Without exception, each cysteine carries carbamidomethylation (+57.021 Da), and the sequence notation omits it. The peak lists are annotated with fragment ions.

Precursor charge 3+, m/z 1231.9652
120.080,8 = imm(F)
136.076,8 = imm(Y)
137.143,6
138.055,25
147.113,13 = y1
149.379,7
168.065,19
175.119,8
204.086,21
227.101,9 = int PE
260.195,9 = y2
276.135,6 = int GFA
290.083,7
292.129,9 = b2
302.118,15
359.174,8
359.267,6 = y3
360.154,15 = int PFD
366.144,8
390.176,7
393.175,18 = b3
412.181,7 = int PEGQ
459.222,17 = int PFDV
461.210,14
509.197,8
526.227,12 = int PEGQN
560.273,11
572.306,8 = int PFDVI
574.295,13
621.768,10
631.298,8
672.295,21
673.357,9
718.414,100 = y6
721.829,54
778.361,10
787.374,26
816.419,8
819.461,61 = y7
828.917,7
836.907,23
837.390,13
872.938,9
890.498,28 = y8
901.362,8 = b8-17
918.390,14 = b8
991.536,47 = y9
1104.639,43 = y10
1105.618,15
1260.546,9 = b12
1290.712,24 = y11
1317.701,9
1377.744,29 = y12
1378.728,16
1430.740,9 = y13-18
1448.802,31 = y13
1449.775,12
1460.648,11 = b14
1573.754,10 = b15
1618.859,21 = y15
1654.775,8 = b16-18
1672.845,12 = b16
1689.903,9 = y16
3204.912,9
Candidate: QYTPEGQNPSSATVLVAGGFAGIASWITATPFDVIK - 0.99
Calculated mass: 3692.8726 Da
Error: +0.3 ppm
Organism: Mus musculus
Measured neutral mass: 3692.874 Da
Order taken from the database: Q1-Y2, P4-N8, P9-A12, T13-V14, A17-F20, G22-I23, P31-D33

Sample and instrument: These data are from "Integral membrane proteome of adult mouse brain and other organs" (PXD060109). The analysed material came from Mus musculus. Conditions of this sample: genotype: wild type; material: spleen; extract: integral membrane fraction (carbonate-extracted); time: adult. The protein sample was treated with trypsin for digestion.